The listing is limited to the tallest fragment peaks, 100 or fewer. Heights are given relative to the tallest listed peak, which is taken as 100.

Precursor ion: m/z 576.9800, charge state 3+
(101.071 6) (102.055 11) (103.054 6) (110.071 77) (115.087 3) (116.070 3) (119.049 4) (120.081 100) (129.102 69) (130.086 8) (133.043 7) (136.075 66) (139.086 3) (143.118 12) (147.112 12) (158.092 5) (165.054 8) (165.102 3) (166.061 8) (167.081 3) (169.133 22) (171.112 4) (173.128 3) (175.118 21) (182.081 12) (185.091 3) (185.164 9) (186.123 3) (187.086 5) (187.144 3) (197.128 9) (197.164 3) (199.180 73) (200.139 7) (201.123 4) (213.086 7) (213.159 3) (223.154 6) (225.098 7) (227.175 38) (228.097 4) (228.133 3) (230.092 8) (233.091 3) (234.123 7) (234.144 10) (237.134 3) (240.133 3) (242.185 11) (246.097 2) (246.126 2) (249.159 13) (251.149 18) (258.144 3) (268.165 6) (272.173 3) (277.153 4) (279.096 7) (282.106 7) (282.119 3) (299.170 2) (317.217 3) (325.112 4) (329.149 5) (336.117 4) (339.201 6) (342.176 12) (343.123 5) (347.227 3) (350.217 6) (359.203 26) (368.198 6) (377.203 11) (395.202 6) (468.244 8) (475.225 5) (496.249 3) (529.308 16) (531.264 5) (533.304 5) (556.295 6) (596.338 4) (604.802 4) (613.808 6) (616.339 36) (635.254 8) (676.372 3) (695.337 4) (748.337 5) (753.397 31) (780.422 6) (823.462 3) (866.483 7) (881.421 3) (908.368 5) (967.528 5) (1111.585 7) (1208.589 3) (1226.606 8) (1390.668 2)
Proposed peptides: {"LLIYDASSLHTGVPSR": "secure"}
Modified residues: none; Elemental formula: C77H125N21O24; Calculated mass: 1727.9206 Da; Cleavages seen: 9 of 15; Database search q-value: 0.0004; Organism: Rattus norvegicus; Measured neutral mass: 1727.918 Da; Specificity: one end was not made by the enzyme
Fragment assignments:
  110.071 imm H
  136.075 imm Y
  158.092 y1-17
  167.081 int(PS-18)
  169.133 int(VP-28)
  173.128 int(SL-28)
  175.118 y1
  185.091 int(PS)
  197.128 int(VP)
  199.180 a2
  201.123 int(SL)
  223.154 int(LH-28)
  227.175 b2
  240.133 int(TGV-18)
  249.159 int(IY-28)
  251.149 int(LH)
  258.144 int(TGV)
  277.153 int(IY)
  279.096 int(YD)
  342.176 y3-17
  359.203 y3
  368.198 y7-18^2+
  377.203 y7^2+
  395.202 int(HTGV)
  556.295 y11^2+
  604.802 y12-18^2+
  613.808 y12^2+
  616.339 y6
  695.337 y13^2+
  753.397 y7
  866.483 y8
  1111.585 y11
  1208.589 y12-18
  1226.606 y12

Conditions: Species: Rattus norvegicus. Experimental condition: method: nanoLC-MS/MS, data-dependent acquisition, label-free. Peptides were produced with trypsin as the protease.